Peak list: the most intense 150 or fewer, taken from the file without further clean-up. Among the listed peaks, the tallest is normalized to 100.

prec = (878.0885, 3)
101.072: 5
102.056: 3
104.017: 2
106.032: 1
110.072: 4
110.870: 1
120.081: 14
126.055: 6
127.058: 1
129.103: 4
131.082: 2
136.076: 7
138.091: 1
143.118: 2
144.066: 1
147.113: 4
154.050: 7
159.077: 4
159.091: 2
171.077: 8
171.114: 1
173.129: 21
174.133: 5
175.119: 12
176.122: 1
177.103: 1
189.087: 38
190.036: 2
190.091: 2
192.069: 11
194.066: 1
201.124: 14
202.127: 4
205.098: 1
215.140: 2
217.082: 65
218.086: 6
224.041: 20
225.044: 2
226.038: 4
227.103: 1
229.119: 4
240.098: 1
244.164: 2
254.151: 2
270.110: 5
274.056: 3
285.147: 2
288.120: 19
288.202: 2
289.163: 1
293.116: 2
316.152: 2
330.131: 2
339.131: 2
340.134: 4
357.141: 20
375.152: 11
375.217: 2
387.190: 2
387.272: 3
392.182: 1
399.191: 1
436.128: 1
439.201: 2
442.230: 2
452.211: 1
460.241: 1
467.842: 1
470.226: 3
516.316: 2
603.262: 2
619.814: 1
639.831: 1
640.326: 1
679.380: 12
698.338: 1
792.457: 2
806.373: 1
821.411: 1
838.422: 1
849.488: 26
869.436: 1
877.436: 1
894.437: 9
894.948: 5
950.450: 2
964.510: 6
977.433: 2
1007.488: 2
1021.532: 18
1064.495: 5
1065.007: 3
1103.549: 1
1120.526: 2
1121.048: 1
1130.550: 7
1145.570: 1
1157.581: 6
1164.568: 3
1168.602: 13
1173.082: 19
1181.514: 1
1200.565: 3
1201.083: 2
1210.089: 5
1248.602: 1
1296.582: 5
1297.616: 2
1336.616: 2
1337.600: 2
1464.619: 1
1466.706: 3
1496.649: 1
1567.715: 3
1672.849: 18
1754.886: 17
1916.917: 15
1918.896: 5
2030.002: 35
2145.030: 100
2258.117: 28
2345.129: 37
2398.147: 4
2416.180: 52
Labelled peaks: 175.12 -> y1, 288.20 -> y2, 387.27 -> y3, 516.32 -> y4, 679.38 -> y5, 792.46 -> y6, 849.49 -> y7, 964.51 -> y8, 1021.53 -> y9, 1168.60 -> y10, 1672.85 -> y14, 894.44 -> y15²⁺, 1916.92 -> y16, 2030.00 -> y17, 2145.03 -> y18, 2258.12 -> y19, 2345.13 -> y20, 1173.08 -> y20²⁺, 2416.18 -> y21, 217.08 -> b2, 288.12 -> b3, 375.15 -> b4, 603.26 -> b6, 1336.62 -> b12, 806.37 -> b14²⁺, 639.83 -> y11-H2O²⁺, 950.45 -> y16-NH3²⁺, 1064.50 -> y18-NH3²⁺, 1121.05 -> y19-NH3²⁺, 1164.57 -> y20-NH3²⁺, 2398.15 -> y21-H2O, 270.11 -> b3-H2O, 357.14 -> b4-H2O, 470.23 -> b5-H2O, 698.34 -> b7-H2O, 189.09 -> a2, 131.08 -> int(AS-CO), 143.12 -> int(GI-CO), 159.08 -> int(AS), 171.11 -> int(GI), 173.13 -> int(SI-CO), 177.10 -> int(FG-CO), 201.12 -> int(SI), 205.10 -> int(FG), 229.12 -> int(ID), 293.12 -> int(YE), 316.15 -> int(SID), 387.19 -> int(ASID), 392.18 -> int(YEV), 439.20 -> int(YQF), 101.07 -> immonium Q, 102.06 -> immonium E, 120.08 -> immonium F, 136.08 -> immonium Y, 174.13 -> int(SI-CO) iso1, 176.12 -> y1 iso1, 190.09 -> a2 iso1, 202.13 -> int(SI) iso1, 218.09 -> b2 iso1
Proposed sequence: SEASIDLEDRGYQFGDGIYEVIR
Confidence: high
Modified residues: none | Chemical formula: C115H174N30O41 | Monoisotopic mass: 2631.2453 Da | Precursor mass error: -0.6 ppm | From protein: D-alanine aminotransferase (dat, O07597) | Species: Bacillus subtilis | Order taken from the database: S1-E2, R10-Y12

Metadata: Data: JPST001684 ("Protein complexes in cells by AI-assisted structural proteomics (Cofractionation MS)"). Sample: Bacillus subtilis subsp. subtilis str. 168. Sample conditions: strain: 168. Protein cleavage by trypsin. Acquired on Q Exactive.